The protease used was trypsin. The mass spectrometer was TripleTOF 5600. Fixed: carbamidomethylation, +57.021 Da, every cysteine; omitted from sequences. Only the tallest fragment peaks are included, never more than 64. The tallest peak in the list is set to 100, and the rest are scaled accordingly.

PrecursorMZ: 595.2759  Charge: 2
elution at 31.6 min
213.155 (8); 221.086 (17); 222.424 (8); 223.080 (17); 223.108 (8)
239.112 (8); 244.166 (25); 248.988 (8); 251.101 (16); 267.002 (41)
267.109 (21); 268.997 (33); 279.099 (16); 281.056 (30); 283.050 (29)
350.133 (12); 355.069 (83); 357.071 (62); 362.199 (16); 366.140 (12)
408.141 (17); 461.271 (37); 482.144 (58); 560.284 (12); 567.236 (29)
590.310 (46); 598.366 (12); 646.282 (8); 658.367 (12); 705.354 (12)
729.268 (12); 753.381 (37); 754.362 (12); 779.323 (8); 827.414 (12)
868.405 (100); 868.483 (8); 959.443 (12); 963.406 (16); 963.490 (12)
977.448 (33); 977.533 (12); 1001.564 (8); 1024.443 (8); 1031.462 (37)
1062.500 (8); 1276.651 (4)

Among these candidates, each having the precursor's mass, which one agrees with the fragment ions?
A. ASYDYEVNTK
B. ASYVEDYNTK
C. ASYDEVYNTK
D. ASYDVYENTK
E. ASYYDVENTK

A, peptide ASYDYEVNTK. Matched fragment ions of the b and y series: 7 for A, 3 for B, 4 for C, 4 for D and 5 for E.

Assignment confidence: 0.90
Peak assignments: 362.199 y3, 461.271 y4, 590.310 y5, 753.381 y6, 868.405 y7, 1031.462 y8, 729.268 b6, 408.141 internal DYE